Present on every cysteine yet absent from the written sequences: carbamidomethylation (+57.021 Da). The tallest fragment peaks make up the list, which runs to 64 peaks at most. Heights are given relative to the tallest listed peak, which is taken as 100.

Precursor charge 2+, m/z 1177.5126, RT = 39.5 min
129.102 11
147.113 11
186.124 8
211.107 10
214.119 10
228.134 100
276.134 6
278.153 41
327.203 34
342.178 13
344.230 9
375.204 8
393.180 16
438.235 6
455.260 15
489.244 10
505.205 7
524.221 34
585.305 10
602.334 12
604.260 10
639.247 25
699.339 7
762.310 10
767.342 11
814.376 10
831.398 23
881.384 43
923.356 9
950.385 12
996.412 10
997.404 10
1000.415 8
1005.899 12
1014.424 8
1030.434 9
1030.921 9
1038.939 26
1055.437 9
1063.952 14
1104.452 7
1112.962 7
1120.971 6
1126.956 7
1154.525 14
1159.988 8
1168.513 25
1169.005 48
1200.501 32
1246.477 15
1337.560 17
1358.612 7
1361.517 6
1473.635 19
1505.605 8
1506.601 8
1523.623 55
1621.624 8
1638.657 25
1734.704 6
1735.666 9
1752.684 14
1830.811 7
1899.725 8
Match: INVQFNN(+0.98)GEHGFDNKDMDMK
Probability: 0.99
PTMs: deamidation on N7; Elemental formula: C99H148N28O35S2; Bond coverage: 17 of 19; Protein: Ectonucleotide pyrophosphatase/phosphodiesterase family member 7 (ENPP7, Q6UWV6); Protein positions: 344-363; Measured neutral mass: 2353.011 Da; Order not shown by the fragments: G8-E9, G11-F12
Fragment ions:
ion	m/z
y_1	147.113
y_2	278.153
y_3	393.180
y_4	524.221
y_5	639.247
y_6	767.342
y_7	881.384
y_8	996.412
y_10	1200.501
y_11	1337.560
y_13	1523.623
y_13 2+	762.310
y_14	1638.657
y_15	1752.684
y_16 2+	950.385
y_17 2+	1014.424
y_18 2+	1063.952
y_19 2+	1120.971
b_2	228.134
b_3	327.203
b_4	455.260
b_5	602.334
b_7	831.398
b_10	1154.525
b_12	1358.612
b_13	1473.635
b_16	1830.811
b_18 2+	1038.939
b_19 2+	1104.452
y_1-H2O	129.102
y_13-H2O	1505.605
y_13-NH3	1506.601
y_14-NH3	1621.624
y_15-NH3	1735.666
y_17-NH3 2+	1005.899
y_18-NH3 2+	1055.437
b_2-NH3	211.107
b_4-NH3	438.235
b_5-NH3	585.305
b_6-NH3	699.339
b_7-NH3	814.376
b_18-NH3 2+	1030.434
prec-H2O 2+	1168.513
prec-NH3 2+	1169.005
internal NV-CO	186.124
internal NV	214.119
internal QF	276.134
internal NVQ	342.178
internal VQF	375.204
internal NVQF	489.244
internal QFNN(+0.98)	505.205

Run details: Derived from Homo sapiens. Protein cleavage by trypsin. Peptides were fragmented with HCD.